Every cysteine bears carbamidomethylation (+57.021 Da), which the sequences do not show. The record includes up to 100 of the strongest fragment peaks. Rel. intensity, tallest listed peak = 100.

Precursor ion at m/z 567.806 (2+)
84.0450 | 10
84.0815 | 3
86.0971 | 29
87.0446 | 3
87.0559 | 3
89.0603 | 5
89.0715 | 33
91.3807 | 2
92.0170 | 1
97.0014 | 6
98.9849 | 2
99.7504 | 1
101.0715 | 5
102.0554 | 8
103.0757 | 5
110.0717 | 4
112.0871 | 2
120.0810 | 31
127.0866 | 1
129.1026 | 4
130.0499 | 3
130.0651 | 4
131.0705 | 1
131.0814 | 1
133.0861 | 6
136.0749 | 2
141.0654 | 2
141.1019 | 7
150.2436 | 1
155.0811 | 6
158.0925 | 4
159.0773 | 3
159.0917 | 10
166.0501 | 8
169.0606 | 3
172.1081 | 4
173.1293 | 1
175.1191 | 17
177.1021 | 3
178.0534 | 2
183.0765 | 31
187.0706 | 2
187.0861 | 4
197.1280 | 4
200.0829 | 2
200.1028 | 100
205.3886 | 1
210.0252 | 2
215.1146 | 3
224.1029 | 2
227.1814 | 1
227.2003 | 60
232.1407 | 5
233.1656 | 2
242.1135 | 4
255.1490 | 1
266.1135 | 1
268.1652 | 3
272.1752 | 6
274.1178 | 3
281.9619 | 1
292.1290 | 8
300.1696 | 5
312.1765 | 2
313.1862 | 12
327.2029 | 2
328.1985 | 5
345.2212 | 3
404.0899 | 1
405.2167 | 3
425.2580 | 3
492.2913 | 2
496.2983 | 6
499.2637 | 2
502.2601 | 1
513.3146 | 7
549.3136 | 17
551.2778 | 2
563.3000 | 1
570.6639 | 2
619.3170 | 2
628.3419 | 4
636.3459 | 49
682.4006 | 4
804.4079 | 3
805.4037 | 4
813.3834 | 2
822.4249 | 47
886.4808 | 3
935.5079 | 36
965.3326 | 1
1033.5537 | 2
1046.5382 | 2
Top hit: AQLWSGFLGR
How sure: 99%
Modifications: none
Calculated monoisotopic mass: 1133.5982 Da
Explained intensity: 63%
Protein: Telomerase protein component 1 (Tep1, P97499)
Position in protein: 1915-1924
Taxon: Mus musculus
Stretches of unproven order: A1-Q2
Assigned peaks:
84.0450 Imm-Q-NH3
86.0971 Imm-L/I
101.0715 Imm-Q
112.0871 Imm-R-NH3
120.0810 Imm-F
158.0925 y1-NH3
159.0917 Imm-W
172.1081 a2
175.1191 y1
183.0765 b2-NH3
200.1028 b2
215.1146 y2-NH3
232.1407 y2
272.1752 int(LW-CO)
274.1178 int(WS)
292.1290 int(SGF)
300.1696 int(LW)
313.1862 b3
328.1985 y3-NH3
345.2212 y3
492.2913 y4
499.2637 b4
549.3136 y5
619.3170 y6-NH3
636.3459 y6
804.4079 y7-H2O
805.4037 y7-NH3
822.4249 y7
935.5079 y8
1046.5382 y9-NH3

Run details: The biological material was derived from Mus musculus. Mitochondria isolated, digitonin-solubilised, blue native PAGE, 48 gel slices, in-gel trypsin digestion, LC-MS/MS on Q Exactive, MaxQuant iBAQ. The sample: strain: C2C12; material: differentiated myotubes, mitochondrial fraction; treatment: pulsed SILAC heavy arginine and lysine; time: 7 hours labelling. The protease used was trypsin. Tandem mass spectra were obtained on Q Exactive by means of HCD fragmentation.